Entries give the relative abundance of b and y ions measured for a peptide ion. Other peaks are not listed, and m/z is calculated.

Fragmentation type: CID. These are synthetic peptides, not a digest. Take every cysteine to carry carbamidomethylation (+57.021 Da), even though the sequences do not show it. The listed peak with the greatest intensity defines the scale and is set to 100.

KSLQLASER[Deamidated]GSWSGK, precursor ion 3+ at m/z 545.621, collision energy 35
204.1343=6 [y2]
285.6841=3 [b5²⁺]
291.1663=13 [y3]
311.1532=3 [y6²⁺]
321.2027=10 [b6²⁺]
329.2183=3 [b3]
364.7187=3 [b7²⁺]
389.6957=17 [y7²⁺]
429.2400=11 [b8²⁺]
454.2170=8 [y8²⁺]
457.2769=9 [b4]
477.2456=22 [y4]
497.7331=22 [y9²⁺]
507.7826=37 [b9²⁺]
536.2933=29 [b10²⁺]
564.2776=13 [y5]
570.3610=21 [b5]
579.8093=6 [b11²⁺]
589.7936=4 [y11²⁺]
621.2991=100 [y6]
641.3981=31 [b6]
653.8229=2 [y12²⁺]
672.8489=10 [b12²⁺]
710.3650=4 [y13²⁺]
716.3650=12 [b13²⁺]
728.4301=11 [b7]
744.8757=10 [b14²⁺]
753.8810=5 [y14²⁺]
778.3842=11 [y7]
857.4727=19 [b8]
907.4268=1 [y8]
994.4589=4 [y9]

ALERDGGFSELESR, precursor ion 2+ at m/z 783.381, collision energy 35
262.1510=25 [y2]
314.1711=1 [b3]
391.1936=2 [y3]
470.2722=9 [b4]
504.2776=21 [y4]
585.2991=80 [b5]
588.2882=1 [b11²⁺]
626.7994=38 [y11²⁺]
633.3203=4 [y5]
642.3206=2 [b6]
652.8095=1 [b12²⁺]
691.3207=4 [y12²⁺]
696.3255=2 [b13²⁺]
699.3420=2 [b7]
720.3522=11 [y6]
747.8628=6 [y13²⁺]
846.4105=6 [b8]
867.4207=4 [y7]
924.4421=5 [y8]
933.4424=4 [b9]
981.4636=100 [y9]
1062.4851=31 [b10]
1096.4906=21 [y10]
1175.5691=8 [b11]
1304.6117=54 [b12]
1391.6438=5 [b13]

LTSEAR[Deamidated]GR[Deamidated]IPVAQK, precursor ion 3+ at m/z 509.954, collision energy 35
215.1390=15 [b2]
271.6685=37 [y5²⁺]
328.2105=9 [y6²⁺]
346.2085=6 [y3]
406.7531=4 [y7²⁺]
431.2137=3 [b4]
435.2638=11 [y8²⁺]
437.2249=11 [b8²⁺]
445.2769=5 [y4]
493.7669=29 [b9²⁺]
502.2508=4 [b5]
542.3297=100 [y5]
549.3250=5 [y10²⁺]
591.8275=3 [b11²⁺]
613.8462=3 [y11²⁺]
627.3461=2 [b12²⁺]
655.4138=14 [y6]
657.3622=68 [y12²⁺]
659.3359=9 [b6]
691.3754=7 [b13²⁺]
707.8860=7 [y13²⁺]
716.3574=1 [b7]
869.5203=2 [y8]
873.4424=13 [b8]
986.5266=7 [b9]

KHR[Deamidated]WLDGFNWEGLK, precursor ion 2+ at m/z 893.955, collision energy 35
266.1612=3 [b2]
317.2183=7 [y3]
423.2463=2 [b3]
446.2609=3 [y4]
609.3256=1 [b4]
632.3402=6 [y5]
682.8353=2 [y11²⁺]
722.4097=5 [b5]
735.8493=2 [b11²⁺]
746.3832=8 [y6]
764.3600=4 [b12²⁺]
820.9020=16 [b13²⁺]
829.9073=100 [y13²⁺]
837.4366=27 [b6]
950.4730=57 [y8]
1041.5265=4 [b8]
1065.5000=17 [y9]
1155.5695=2 [b9]
1178.5841=14 [y10]
1341.6487=2 [b10]
1364.6633=60 [y11]
1470.6913=6 [b11]
1521.7485=3 [y12]

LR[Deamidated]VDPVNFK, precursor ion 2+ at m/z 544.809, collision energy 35
254.1499=20 [y4²⁺]
271.1765=22 [b2]
294.1812=3 [y2]
302.6763=1 [y5²⁺]
370.2449=14 [b3]
408.2242=3 [y3]
409.7240=3 [y7²⁺]
485.2718=8 [b4]
488.2665=6 [y8²⁺]
604.3453=31 [y5]
681.3930=1 [b6]
719.3723=41 [y6]
795.4359=2 [b7]
818.4407=100 [y7]
942.5043=1 [b8]

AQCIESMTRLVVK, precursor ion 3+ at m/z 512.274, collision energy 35
200.1030=6 [b2]
360.1336=2 [b3]
467.2811=3 [y8²⁺]
531.8024=5 [y9²⁺]
588.3445=12 [y10²⁺]
668.3598=100 [y11²⁺]
732.3891=1 [y12²⁺]

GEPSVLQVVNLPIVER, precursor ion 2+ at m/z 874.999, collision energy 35
284.1241=2 [b3]
304.1616=4 [y2]
371.1561=1 [b4]
403.2299=4 [y3]
470.2245=9 [b5]
516.3140=1 [y4]
583.3086=12 [b6]
613.3668=100 [y5]
640.3903=2 [y11²⁺]
711.3672=17 [b7]
726.4509=27 [y6]
781.9669=86 [y14²⁺]
810.4356=52 [b8]
840.4938=60 [y7]
846.4882=22 [y15²⁺]
909.5040=31 [b9]
939.5622=70 [y8]
1023.5469=17 [b10]
1038.6306=36 [y9]
1136.6310=54 [b11]
1166.6892=46 [y10]
1279.7732=31 [y11]
1346.7678=4 [b13]
1378.8417=2 [y12]
1445.8362=5 [b14]
1465.8737=2 [y13]
1574.8788=5 [b15]

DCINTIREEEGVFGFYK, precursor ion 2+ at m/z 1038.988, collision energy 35
310.1761=4 [y2]
457.2445=5 [y3]
473.7371=1 [y8²⁺]
503.1919=2 [b4]
514.2660=10 [y4]
602.7797=1 [y10²⁺]
661.3344=28 [y5]
708.8248=1 [b12²⁺]
717.3236=1 [b6]
737.3723=3 [y12²⁺]
760.4028=1 [y6]
787.8961=4 [y13²⁺]
810.8698=1 [b14²⁺]
817.4243=22 [y7]
844.9175=3 [y14²⁺]
873.4247=5 [b7]
901.4596=7 [y15²⁺]
946.4669=11 [y8]
965.9356=3 [b16²⁺]
981.4749=100 [y16²⁺]
1002.4673=4 [b8]
1075.5095=7 [y9]
1131.5099=15 [b9]
1260.5525=18 [b10]
1317.5740=6 [b11]
1360.6532=6 [y11]
1416.6423=35 [b12]
1473.7373=1 [y12]
1563.7108=14 [b13]
1574.7849=3 [y13]
1620.7323=9 [b14]
1688.8279=5 [y14]
1767.8007=12 [b15]
1930.8640=5 [b16]

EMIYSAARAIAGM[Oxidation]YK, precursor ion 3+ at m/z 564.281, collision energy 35
261.0904=4 [b2]
293.1387=4 [y5²⁺]
310.1761=1 [y2]
349.6807=3 [y6²⁺]
374.1744=2 [b3]
385.1993=1 [y7²⁺]
457.2115=4 [y3]
461.7262=2 [b8²⁺]
463.2498=6 [y8²⁺]
497.2448=3 [b9²⁺]
498.7684=15 [y9²⁺]
514.2330=62 [y4]
534.2869=23 [y10²⁺]
537.2377=2 [b4]
553.7868=7 [b10²⁺]
577.8030=53 [y11²⁺]
585.2701=100 [y5]
589.3054=4 [b11²⁺]
624.2698=1 [b5]
659.3347=60 [y12²⁺]
698.3542=8 [y6]
715.8766=27 [y13²⁺]
766.3440=5 [b7]
769.3913=5 [y7]
772.8654=2 [b14²⁺]
781.3969=2 [y14²⁺]
993.4822=1 [b9]

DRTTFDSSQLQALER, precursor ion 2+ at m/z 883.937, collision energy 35
417.2456=1 [y3]
488.2827=3 [y4]
616.3413=2 [y5]
621.2991=7 [b5]
675.8179=1 [b12²⁺]
729.4254=2 [y6]
736.3260=53 [b6]
826.4235=100 [y14²⁺]
857.4839=4 [y7]
944.5160=3 [y8]
1031.5480=65 [y9]
1038.4487=2 [b9]
1146.5750=5 [y10]
1151.5327=2 [b10]
1279.5913=2 [b11]
1293.6433=3 [y11]
1350.6284=2 [b12]
1394.6910=2 [y12]
1463.7125=1 [b13]
1495.7388=4 [y13]
1592.7551=6 [b14]

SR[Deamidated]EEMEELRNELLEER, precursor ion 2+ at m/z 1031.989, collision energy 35
304.1616=16 [y2]
433.2041=8 [y3]
503.2096=6 [b4]
529.7831=2 [y8²⁺]
546.2882=9 [y4]
586.3251=14 [y9²⁺]
650.8464=27 [y10²⁺]
659.3723=28 [y5]
702.8066=4 [b11²⁺]
759.3486=4 [b12²⁺]
763.2927=2 [b6]
780.8879=27 [y12²⁺]
788.4149=9 [y6]
845.4092=87 [y13²⁺]
880.4120=6 [b14²⁺]
892.3353=1 [b7]
902.4578=24 [y7]
909.9305=100 [y14²⁺]
944.9333=8 [b15²⁺]
988.4731=65 [y15²⁺]
1005.4194=13 [b8]
1058.5588=1 [y8]
1161.5205=8 [b9]
1171.6429=26 [y9]
1300.6855=8 [y10]
1404.6060=9 [b11]
1517.6901=7 [b12]
1560.7687=4 [y12]
1630.7742=3 [b13]
1689.8113=2 [y13]
1759.8167=9 [b14]
1818.8538=2 [y14]
1888.8593=3 [b15]

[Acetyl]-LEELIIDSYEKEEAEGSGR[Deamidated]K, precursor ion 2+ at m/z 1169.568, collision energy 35
414.1871=41 [b3]
505.2729=15 [y5]
527.2712=100 [b4]
610.7913=5 [y11²⁺]
634.3155=3 [y6]
640.3552=82 [b5]
688.3532=15 [b11²⁺]
692.3230=2 [y12²⁺]
705.3526=12 [y7]
735.8390=6 [y13²⁺]
753.4393=37 [b6]
793.3525=5 [y14²⁺]
817.3958=14 [b13²⁺]
834.3952=7 [y8]
868.4662=11 [b7]
906.4365=11 [y16²⁺]
945.9464=4 [b16²⁺]
955.4982=11 [b8]
962.9786=2 [y17²⁺]
963.4378=14 [y9]
989.4624=29 [b17²⁺]
1017.9731=7 [b18²⁺]
1027.4999=4 [y18²⁺]
1091.5327=34 [y10]
1096.5157=5 [b19²⁺]
1118.5615=5 [b9]
1220.5753=4 [y11]
1247.6041=11 [b10]
1375.6991=10 [b11]
1383.6387=7 [y12]
1470.6707=42 [y13]
1504.7417=16 [b12]
1585.6976=20 [y14]
1633.7843=47 [b13]
1698.7817=14 [y15]
1704.8214=9 [b14]
1833.8640=17 [b15]
1890.8855=4 [b16]
1977.9175=6 [b17]

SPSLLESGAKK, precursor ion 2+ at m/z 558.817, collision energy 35
185.0921=10 [b2]
245.6528=2 [y5²⁺]
272.1241=14 [b3]
275.2078=5 [y2]
346.2449=3 [y3]
366.7162=24 [y7²⁺]
385.2082=17 [b4]
403.2664=11 [y4]
423.2582=5 [y8²⁺]
466.7742=66 [y9²⁺]
485.7638=3 [b10²⁺]
490.2984=45 [y5]
498.2922=19 [b5]
515.3006=50 [y10²⁺]
619.3409=67 [y6]
627.3348=21 [b6]
714.3668=18 [b7]
732.4250=100 [y7]
771.3883=4 [b8]
842.4254=14 [b9]
845.5091=34 [y8]
932.5411=43 [y9]
970.5204=17 [b10]

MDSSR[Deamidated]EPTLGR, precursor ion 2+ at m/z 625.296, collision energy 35
232.1404=11 [y2]
247.0747=7 [b2]
334.1067=4 [b3]
345.2245=4 [y3]
415.2299=2 [y7²⁺]
421.1388=4 [b4]
446.2722=6 [y4]
458.7460=1 [y8²⁺]
502.2620=16 [y9²⁺]
538.2399=2 [b10²⁺]
543.3250=100 [y5]
559.7755=4 [y10²⁺]
578.2239=14 [b5]
672.3675=65 [y6]
707.2665=20 [b6]
804.3193=2 [b7]
829.4526=12 [y7]
905.3669=3 [b8]
916.4847=9 [y8]
1003.5167=10 [y9]
1018.4510=10 [b9]
1075.4724=3 [b10]
1118.5437=3 [y10]